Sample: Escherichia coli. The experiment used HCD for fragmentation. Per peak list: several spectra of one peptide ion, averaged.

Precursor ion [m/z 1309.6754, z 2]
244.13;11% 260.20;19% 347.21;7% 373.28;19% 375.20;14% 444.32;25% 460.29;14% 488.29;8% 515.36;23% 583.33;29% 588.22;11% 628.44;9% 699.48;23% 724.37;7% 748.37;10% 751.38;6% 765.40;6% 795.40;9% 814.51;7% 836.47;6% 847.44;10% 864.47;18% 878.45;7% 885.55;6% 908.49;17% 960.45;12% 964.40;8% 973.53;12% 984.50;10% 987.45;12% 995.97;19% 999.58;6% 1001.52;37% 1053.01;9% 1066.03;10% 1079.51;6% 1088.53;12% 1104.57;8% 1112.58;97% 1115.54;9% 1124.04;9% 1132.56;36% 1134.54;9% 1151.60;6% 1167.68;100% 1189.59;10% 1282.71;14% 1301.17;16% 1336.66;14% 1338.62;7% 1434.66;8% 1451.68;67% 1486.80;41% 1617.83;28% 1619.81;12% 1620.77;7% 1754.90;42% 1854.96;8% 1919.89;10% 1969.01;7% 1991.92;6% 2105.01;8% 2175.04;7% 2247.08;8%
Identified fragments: 260.20 -> y2 | 373.28 -> y3 | 444.32 -> y4 | 515.36 -> y5 | 628.44 -> y6 | 699.48 -> y7 | 814.51 -> y8 | 885.55 -> y9 | 999.58 -> y10 | 1167.68 -> y12 | 1282.71 -> y13 | 1486.80 -> y15 | 1617.83 -> y16 | 1754.90 -> y17 | 984.50 -> y19^2+ | 1066.03 -> y20^2+ | 375.20 -> b4 | 488.29 -> b5 | 765.40 -> b7 | 864.47 -> b8 | 1001.52 -> b9 | 1132.56 -> b10 | 1189.59 -> b11 | 1336.66 -> b12 | 1451.68 -> b13 | 1919.89 -> b18 | 960.45 -> b18^2+ | 995.97 -> b19^2+ | 2175.04 -> b21 | 748.37 -> b7-17 | 847.44 -> b8-17 | 1115.54 -> b10-17 | 1434.66 -> b13-17 | 987.45 -> b19-17^2+ | 1079.51 -> b21-17^2+ | 347.21 -> a4 | 460.29 -> a5 | 836.47 -> a8 | 973.53 -> a9 | 1104.57 -> a10 | 1301.17 -> precursor-17^2+
ID: LGFGIYNVHMGFDPANADALAALLK
Confidence in the match: very high
Not ruled out: none found
Modifications: none; Monoisotopic mass: 2617.3363 Da; Bond coverage: 19 of 24; Protein match: Exoribonuclease 2 (rnb, P30850); Species: Escherichia coli; Order not fixed by the main ion series: L1-G4, P14-A15, L24-K25